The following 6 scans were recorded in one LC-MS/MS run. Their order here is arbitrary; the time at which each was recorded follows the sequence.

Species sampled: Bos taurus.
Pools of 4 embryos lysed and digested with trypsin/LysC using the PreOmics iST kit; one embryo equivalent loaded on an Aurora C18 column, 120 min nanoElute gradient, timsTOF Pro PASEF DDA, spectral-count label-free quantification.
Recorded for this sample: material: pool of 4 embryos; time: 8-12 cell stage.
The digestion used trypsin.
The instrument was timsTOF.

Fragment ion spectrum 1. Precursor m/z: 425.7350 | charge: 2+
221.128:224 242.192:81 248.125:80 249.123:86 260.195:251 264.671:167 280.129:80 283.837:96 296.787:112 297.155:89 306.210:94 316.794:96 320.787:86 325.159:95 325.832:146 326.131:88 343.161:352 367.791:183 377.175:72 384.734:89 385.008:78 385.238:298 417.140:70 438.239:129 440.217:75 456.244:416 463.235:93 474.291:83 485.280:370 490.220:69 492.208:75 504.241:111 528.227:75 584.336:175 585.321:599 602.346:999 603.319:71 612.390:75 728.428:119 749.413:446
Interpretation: TFQDVLK
Chance of being right: 0.99
Competing matches: none in contention
Peak assignments:
221.128 → a2+
249.123 → b2+
260.195 → y2+
343.161 → internal QDV
377.175 → b3+
456.244 → internal QDVL
474.291 → y4+
492.208 → b4+
584.336 → y5-H2O+
585.321 → y5-NH3+
602.346 → y5+
749.413 → y6+
Retention time: 33.7 min

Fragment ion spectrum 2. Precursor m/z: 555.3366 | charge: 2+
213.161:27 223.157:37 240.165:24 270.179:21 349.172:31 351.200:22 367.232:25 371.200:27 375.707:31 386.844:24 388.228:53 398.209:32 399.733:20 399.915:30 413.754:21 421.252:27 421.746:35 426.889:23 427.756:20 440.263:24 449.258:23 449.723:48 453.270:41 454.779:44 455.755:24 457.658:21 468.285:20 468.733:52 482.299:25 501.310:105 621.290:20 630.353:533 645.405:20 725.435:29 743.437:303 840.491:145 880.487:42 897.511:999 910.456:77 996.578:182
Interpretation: IVGPLEINVR
Chance of being right: 0.99
Competing matches: none in contention
Peak assignments:
213.161 → b2+
270.179 → b3+
367.232 → b4+
371.200 → y3-NH3+
388.228 → y3+
449.258 → y8++
453.270 → internal PLEI
501.310 → y4+
630.353 → y5+
725.435 → y6-H2O+
743.437 → y6+
840.491 → y7+
880.487 → y8-NH3+
897.511 → y8+
996.578 → y9+
Retention time: 58.8 min

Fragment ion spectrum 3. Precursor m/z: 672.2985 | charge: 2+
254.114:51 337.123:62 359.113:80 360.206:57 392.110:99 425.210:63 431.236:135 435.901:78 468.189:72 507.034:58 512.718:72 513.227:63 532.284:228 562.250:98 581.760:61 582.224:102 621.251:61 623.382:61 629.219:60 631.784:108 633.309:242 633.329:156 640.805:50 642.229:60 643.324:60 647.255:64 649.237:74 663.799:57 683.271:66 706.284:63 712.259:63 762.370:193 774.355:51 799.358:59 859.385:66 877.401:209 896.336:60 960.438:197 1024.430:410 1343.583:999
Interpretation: YGVM(ox)DETTAQGR
Chance of being right: 0.99
Competing matches: none in contention
Peak assignments:
360.206 → y3+
392.110 → internal M(ox)DE
431.236 → y4+
512.718 → y9++
532.284 → y5+
562.250 → y10++
581.760 → y11-H2O++
582.224 → b5+
633.329 → y6+
762.370 → y7+
859.385 → y8-H2O+
877.401 → y8+
960.438 → y9-CH4SO+
1024.430 → y9+
1343.583 → parent+
Retention time: 15.9 min

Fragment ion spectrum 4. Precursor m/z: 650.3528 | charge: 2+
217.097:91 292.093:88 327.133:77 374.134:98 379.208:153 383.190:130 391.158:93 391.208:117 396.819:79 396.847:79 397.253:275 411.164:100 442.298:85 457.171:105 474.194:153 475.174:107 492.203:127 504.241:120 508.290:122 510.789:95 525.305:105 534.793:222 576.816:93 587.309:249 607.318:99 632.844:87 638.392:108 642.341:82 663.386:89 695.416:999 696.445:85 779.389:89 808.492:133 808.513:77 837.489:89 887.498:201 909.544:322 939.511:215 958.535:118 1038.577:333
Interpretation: FNETIGLQHIK
Chance of being right: 0.99
Competing matches: none in contention
Peak assignments:
374.134 → b3-NH3+
379.208 → internal LQH
391.158 → b3+
397.253 → y3+
474.194 → b4-H2O+
475.174 → b4-NH3+
492.203 → b4+
508.290 → y4-NH3+
510.789 → y9-H2O++
525.305 → y4+
576.816 → y10++
638.392 → y5+
695.416 → y6+
808.513 → y7+
909.544 → y8+
1038.577 → y9+
Retention time: 37.5 min

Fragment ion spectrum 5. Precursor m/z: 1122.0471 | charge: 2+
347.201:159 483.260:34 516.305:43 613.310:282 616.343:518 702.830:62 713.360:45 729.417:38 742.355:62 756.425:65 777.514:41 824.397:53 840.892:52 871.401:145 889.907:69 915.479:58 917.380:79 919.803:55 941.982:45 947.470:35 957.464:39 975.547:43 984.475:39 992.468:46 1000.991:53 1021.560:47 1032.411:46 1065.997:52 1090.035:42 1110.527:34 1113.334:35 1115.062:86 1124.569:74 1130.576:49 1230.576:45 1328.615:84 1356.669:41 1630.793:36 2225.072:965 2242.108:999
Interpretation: LEQEIEELENTDALPTATAR
Chance of being right: 0.99
Competing matches: none in contention
Peak assignments:
347.201 → y3+
613.310 → b5+
616.343 → y6+
729.417 → y7+
742.355 → b6+
871.401 → b7+
915.479 → y9+
984.475 → b8+
992.468 → y18-NH3++
1000.991 → y18++
1130.576 → y11+
1328.615 → b11+
1630.793 → y15+
Retention time: 71.0 min

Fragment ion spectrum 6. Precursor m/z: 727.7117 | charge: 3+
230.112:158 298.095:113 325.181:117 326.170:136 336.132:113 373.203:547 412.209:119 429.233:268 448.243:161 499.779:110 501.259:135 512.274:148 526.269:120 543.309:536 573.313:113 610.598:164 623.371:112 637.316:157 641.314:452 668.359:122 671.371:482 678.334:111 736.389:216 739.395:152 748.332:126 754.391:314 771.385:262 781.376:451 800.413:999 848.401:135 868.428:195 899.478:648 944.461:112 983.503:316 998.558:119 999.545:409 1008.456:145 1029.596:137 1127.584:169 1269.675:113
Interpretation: VSEPVELSAAAEVVEQGLPEK
Chance of being right: 0.99
Competing matches: none in contention
Peak assignments:
230.112 → internal SAA
326.170 → internal EPV
373.203 → y3+
429.233 → internal VELS
499.779 → y9++
512.274 → b5+
543.309 → y5+
641.314 → b6+
671.371 → y6+
736.389 → b7-H2O+
754.391 → b7+
800.413 → y7+
899.478 → y8+
983.503 → b10+
998.558 → y9+
1127.584 → y10+
1269.675 → y12+
Retention time: 83.2 min